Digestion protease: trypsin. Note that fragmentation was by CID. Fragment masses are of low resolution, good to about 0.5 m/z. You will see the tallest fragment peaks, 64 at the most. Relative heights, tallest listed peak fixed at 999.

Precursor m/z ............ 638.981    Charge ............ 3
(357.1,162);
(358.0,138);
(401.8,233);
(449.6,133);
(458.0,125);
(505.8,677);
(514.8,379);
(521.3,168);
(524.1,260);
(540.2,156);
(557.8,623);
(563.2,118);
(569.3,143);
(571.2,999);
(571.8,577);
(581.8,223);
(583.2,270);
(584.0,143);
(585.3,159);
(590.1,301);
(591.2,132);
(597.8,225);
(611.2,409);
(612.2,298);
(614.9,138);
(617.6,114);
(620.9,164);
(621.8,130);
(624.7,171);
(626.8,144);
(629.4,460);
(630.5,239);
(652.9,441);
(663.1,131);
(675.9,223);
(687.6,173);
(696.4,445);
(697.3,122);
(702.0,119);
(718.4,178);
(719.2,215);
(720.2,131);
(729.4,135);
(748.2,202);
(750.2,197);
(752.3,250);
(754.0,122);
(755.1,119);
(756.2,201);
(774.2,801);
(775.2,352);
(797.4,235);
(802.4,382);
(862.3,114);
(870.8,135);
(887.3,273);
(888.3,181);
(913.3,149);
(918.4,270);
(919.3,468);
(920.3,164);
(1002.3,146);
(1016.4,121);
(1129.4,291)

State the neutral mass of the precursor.
First m/z − 1.00728, then × 3: 1913.921 Da.

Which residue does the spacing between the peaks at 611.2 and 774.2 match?
Subtraction gives 163.0, which matches the residue mass of tyrosine (Y) (163.1).

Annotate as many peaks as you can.
524.1 (y4) | 611.2 (y5) | 774.2 (y6) | 887.3 (y7) | 514.8 (b9++) | 571.2 (b10++) | 652.9 (b11++) | 696.4 (b12++) | 754.0 (b13++) | 797.4 (b14++) | 756.2 (y6-H2O) | 505.8 (b9-H2O++) | 870.8 (b15++ or y15-H2O++) | 775.2 (y6 M+1) | 888.3 (y7 M+1)

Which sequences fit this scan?
RNQENISSVLYSDSFR, very strong

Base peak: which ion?
m/z: 571.2 | Ion: b10++ | Description: the first 10 residues (RNQENISSVL), charge 2+